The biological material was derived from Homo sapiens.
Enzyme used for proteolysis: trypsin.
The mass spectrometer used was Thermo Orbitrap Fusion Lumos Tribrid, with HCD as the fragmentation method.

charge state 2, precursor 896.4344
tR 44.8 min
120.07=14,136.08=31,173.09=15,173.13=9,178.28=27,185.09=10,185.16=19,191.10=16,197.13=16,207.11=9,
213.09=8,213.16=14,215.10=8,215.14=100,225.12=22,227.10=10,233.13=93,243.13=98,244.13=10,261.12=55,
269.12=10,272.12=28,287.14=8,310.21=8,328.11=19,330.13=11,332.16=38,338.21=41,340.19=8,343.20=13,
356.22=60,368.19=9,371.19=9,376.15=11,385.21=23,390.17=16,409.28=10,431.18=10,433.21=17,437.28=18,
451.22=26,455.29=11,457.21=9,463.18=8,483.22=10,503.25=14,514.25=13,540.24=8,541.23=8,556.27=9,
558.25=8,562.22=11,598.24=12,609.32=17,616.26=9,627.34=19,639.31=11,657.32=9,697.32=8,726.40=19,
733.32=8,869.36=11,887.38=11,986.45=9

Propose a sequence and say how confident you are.
1) EILVGDVGQTVDDPYAT (near certain)

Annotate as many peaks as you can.
120.07  y1 +T
191.10  y2 +A
451.22  y4 +PY
243.13  b2 +EI
356.22  b3 +L
455.29  b4 +V
627.34  b6 +GD
726.40  b7 +V
173.09  y2-H2O
433.21  y4-H2O
225.12  b2-H2O
338.21  b3-H2O
437.28  b4-H2O
609.32  b6-H2O
215.14  a2
185.09  int(DP-CO)
185.16  int(LV-CO)
213.09  int(DP)
213.16  int(LV)
215.10  int(DV)
233.13  int(PY-CO)
261.12  int(PY)
269.12  int(GQT-H2O)
272.12  int(VGD)
287.14  int(GQT)
328.11  int(DDP)
330.13  int(VDD)
332.16  int(PYA)
371.19  int(VGDV)
376.15  int(DPY)
385.21  int(LVGD)
431.18  int(TVDD)
136.08  imm. Y

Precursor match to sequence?
Referenced to the computed m/z of 896.4360, the error is -1.8 ppm.

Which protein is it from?
Cofilin-1 (CFL1, P23528), residues 54 to 70.

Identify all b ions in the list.
b2, b3, b4, b6 and b7.

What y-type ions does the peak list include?
y1, y2 and y4.